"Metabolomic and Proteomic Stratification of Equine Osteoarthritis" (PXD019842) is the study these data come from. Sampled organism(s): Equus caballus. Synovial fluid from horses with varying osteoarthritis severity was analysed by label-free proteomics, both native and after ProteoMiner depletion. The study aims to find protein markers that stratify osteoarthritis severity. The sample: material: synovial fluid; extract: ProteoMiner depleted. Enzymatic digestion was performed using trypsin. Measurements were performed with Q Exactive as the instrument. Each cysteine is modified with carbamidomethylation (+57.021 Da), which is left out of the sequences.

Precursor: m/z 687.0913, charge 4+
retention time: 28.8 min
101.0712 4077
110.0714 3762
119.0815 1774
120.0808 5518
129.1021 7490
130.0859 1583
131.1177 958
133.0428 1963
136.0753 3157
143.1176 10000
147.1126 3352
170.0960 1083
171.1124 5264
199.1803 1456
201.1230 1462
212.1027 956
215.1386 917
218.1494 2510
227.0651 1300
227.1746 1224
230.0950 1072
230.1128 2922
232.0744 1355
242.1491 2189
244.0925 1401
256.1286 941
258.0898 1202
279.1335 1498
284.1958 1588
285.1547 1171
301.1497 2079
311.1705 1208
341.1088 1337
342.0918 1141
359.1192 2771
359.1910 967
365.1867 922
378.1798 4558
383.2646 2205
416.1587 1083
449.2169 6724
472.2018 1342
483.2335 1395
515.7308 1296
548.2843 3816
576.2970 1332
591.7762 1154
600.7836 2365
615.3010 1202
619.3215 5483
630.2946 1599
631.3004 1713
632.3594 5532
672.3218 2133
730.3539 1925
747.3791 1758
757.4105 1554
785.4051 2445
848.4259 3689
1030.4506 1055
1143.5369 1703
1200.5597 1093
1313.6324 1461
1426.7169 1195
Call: AVNACRIPCSALLQDDITQAVACAK
Confidence: 0.99
Modified residues: only the fixed ones
Elemental formula: C113H193N35O38S3
Intensity explained: 69%
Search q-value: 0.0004
Protein: lysozyme (LYZ, F7CU94)
Species: Equus caballus
Precursor neutral mass: 2744.336 Da
Peak identities: a2 at 143.12 | y1-18 at 129.10 | y4 at 449.22 | y6 at 619.32 | b2 at 171.11 | y3 at 378.18 | imm. Q at 101.07 | y5 at 548.28 | y8 at 848.43 | y1 at 147.11 | internal TQ at 230.11 | internal QDD at 359.12 | y2 at 218.15 | b7 at 785.41 | b11^2 at 600.78 | internal LQ at 242.15 | b6 at 672.32 | internal TQA at 301.15 | imm. C(cam) at 133.04 | y7-17 at 730.35 | y7 at 747.38 | y1-17 at 130.09 | a7 at 757.41 | y2-17 at 201.12 | b12 at 1313.63 | internal LL-28 at 199.18 | internal QD at 244.09 | internal AC at 232.07 | internal LQDD at 472.20 | internal LL at 227.17 | internal PC at 258.09 | b13 at 1426.72 | b3 at 285.15 | b11-18^2 at 591.78 | b11 at 1200.56 | internal PCSA at 416.16 | internal PC-28 at 230.10 | internal TQ-18 at 212.10 | internal IT at 215.14